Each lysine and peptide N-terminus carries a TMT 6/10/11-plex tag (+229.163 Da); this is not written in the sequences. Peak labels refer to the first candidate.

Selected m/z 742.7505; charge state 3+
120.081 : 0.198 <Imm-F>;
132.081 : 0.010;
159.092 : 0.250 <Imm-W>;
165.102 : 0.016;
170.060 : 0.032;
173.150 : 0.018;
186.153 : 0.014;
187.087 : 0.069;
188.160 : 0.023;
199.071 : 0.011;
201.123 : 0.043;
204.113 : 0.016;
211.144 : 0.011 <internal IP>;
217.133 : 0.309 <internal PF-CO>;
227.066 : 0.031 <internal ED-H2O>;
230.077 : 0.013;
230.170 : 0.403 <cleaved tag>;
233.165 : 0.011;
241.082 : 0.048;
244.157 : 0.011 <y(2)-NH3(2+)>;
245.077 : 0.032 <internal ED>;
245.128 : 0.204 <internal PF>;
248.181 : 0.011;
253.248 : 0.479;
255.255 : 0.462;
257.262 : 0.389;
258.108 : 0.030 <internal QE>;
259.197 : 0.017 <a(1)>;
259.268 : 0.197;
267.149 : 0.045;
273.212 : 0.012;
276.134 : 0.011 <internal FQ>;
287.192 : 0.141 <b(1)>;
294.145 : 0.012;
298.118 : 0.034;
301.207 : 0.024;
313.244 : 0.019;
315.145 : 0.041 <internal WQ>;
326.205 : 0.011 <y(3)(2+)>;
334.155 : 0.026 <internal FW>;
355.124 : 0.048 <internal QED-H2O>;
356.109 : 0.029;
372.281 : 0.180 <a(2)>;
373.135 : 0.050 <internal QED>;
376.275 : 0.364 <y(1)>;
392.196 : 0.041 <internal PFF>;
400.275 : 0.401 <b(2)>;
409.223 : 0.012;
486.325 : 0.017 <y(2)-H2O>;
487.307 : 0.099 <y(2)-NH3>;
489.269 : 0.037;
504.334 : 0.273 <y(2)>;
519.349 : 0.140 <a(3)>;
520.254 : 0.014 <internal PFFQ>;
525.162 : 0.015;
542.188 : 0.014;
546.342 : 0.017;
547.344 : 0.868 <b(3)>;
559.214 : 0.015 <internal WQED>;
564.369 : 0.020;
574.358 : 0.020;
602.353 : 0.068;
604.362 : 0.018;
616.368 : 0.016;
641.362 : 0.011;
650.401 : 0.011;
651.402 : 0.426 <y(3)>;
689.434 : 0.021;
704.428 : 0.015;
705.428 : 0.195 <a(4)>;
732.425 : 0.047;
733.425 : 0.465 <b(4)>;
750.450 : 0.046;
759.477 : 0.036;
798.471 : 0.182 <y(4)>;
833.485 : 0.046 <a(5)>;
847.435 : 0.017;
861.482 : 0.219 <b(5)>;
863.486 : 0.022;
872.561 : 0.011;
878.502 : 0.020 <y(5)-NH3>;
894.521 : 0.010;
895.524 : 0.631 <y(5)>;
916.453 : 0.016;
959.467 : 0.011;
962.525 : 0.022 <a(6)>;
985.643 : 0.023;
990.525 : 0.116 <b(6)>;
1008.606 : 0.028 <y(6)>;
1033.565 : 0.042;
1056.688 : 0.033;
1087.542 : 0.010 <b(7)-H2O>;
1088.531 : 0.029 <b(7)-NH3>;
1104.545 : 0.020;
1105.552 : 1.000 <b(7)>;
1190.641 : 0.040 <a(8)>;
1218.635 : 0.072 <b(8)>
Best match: GIFWQEDIIPFFQK (0.99)
PTMs: only the fixed ones; Formula: C104[13C]8H162N20[15N]2O25; Monoisotopic mass: 2225.2291 Da; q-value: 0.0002; Observed mass: 2225.230 Da; Order not shown by the fragments: none

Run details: In terms of species, the sample is from Lathyrus oleraceus subsp. oleraceus. Recorded for this sample: material: seed protein isolate. Digestion was done with trypsin. Spectrometer: Q Exactive.